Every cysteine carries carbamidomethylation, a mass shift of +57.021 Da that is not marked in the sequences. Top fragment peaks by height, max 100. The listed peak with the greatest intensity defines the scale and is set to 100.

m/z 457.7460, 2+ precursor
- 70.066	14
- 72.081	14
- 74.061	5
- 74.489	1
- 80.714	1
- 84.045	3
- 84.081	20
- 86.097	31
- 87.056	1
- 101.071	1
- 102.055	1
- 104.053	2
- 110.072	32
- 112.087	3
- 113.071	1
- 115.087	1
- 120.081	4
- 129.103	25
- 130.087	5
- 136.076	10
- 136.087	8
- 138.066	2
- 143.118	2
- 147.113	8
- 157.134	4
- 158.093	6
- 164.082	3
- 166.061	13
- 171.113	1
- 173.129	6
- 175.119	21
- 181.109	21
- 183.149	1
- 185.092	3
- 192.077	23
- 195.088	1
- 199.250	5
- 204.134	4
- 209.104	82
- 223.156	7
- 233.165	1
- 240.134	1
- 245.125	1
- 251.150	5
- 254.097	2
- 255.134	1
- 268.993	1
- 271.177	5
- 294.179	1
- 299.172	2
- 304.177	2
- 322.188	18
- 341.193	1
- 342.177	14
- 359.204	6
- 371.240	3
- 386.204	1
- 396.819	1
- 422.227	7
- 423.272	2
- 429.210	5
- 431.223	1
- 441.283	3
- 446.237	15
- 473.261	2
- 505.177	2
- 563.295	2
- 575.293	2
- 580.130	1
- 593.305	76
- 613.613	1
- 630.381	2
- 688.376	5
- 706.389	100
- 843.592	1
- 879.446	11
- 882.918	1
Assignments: 175.119 y1; 359.204 y3; 446.237 y4; 593.305 y5; 706.389 y6; 422.227 y7^2; 209.104 b2; 322.188 b3; 158.093 y1-17; 245.125 y2-17; 341.193 y3-18; 342.177 y3-17; 429.210 y4-17; 575.293 y5-18; 688.376 y6-18; 304.177 b3-18; 181.109 a2; 185.092 internal-SP; 223.156 internal-HL-28; 251.150 internal-HL; 70.066 imm. P; 86.097 imm. L/I; 110.072 imm. H; 112.087 imm. R-17; 120.081 imm. F
Peptide: AHLFSPSR - near certain
Mods: none; Intensity explained: 69%; Precursor neutral mass: 913.477 Da; Order not shown by the fragments: P6-S7

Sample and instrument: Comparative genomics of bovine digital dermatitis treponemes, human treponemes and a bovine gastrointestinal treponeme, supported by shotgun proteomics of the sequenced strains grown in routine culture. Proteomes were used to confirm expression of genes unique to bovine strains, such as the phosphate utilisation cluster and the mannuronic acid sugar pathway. Sample conditions: organism: Treponema phagedenis; material: cell pellet. The enzyme used for digestion was trypsin. Spectrometer: Q Exactive.